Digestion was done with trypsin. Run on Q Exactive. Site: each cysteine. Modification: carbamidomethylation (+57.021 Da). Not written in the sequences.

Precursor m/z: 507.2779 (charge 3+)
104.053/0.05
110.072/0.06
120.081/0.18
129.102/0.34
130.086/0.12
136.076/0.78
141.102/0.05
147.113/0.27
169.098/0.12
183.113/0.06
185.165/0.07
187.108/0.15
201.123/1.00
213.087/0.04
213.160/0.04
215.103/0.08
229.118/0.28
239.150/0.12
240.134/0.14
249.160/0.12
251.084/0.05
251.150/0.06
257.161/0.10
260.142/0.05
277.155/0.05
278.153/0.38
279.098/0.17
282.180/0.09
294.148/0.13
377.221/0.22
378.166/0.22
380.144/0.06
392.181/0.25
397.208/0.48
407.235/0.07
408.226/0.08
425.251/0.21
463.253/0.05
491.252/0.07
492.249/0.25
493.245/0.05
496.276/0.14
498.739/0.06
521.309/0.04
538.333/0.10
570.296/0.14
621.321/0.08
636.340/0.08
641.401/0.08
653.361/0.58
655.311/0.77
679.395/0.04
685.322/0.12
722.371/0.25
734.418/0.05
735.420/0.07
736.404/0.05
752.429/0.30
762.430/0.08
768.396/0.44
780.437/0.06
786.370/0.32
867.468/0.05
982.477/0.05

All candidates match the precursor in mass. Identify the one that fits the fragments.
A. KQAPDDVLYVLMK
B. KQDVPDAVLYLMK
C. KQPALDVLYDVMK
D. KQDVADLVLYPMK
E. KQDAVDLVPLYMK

Choose C, KQPALDVLYDVMK. Count the b and y ions that match: 7 for A, 3 for B, 12 for C, 3 for D and 3 for E.

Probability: 99%
Interpreted peaks: 201.123 int. LD-CO, 136.076 imm. Y, 655.311 y5, 653.361 b6, 397.208 int. PALD, 768.396 y6, 278.153 y2, 129.102 y1-H2O, 752.429 b7, 229.118 int. LD, 147.113 y1, 392.181 int. LYD, 492.249 y4, 377.221 y3, 378.166 int. YDV, 425.251 b4, 120.081 b2-H2O++, 279.098 int. YD, 187.108 int. DV-CO, 240.134 b2-NH3, 496.276 int. PALDV, 130.086 y1-NH3, 239.150 b2-H2O, 169.098 b3-NH3++, 249.160 int. LY-CO, 257.161 b2, 538.333 b5, 282.180 int. PAL, 408.226 b4-NH3, 215.103 int. DV, 636.340 b6-NH3, 185.165 int. VL-CO, 491.252 int. DVLY, 260.142 y2-H2O, 104.053 imm. M, 867.468 y7, 277.155 int. LY, 734.418 b7-H2O, 521.309 b5-NH3, 213.160 int. VL